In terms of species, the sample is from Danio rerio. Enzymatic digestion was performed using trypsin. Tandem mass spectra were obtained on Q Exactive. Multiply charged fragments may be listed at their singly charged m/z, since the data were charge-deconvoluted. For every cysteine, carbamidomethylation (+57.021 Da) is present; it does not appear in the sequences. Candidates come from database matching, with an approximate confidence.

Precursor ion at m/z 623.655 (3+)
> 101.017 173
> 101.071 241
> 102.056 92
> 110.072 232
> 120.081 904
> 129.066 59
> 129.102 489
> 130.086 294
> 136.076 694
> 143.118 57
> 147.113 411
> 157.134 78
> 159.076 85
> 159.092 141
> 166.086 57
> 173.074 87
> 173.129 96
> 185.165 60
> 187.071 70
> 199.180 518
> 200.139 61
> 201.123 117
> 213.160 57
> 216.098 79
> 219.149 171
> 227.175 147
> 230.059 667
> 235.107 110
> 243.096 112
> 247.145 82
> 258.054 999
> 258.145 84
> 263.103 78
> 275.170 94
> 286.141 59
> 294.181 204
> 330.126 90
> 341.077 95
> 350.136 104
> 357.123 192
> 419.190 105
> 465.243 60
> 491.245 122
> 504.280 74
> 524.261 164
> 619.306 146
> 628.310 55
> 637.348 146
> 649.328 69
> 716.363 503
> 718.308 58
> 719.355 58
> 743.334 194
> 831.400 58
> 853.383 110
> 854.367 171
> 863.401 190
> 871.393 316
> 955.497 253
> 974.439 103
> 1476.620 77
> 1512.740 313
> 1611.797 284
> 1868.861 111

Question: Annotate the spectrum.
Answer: imm(Q) = 101.071 | imm(E) = 102.056 | imm(H) = 110.072 | y1-18 = 129.102 | y1-17 = 130.086 | y1 = 147.113 | imm(W) = 159.092 | a2 = 173.129 | b2 = 201.123 | y2-17 = 258.145 | y2 = 275.170 | y4 = 491.245 | b4 = 524.261 | b5 = 637.348 | y6 = 719.355 | y8 = 863.401 | y9-17 = 974.439

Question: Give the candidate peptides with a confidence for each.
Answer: {"ISHWLLQQGSDLSEQK": "confident"}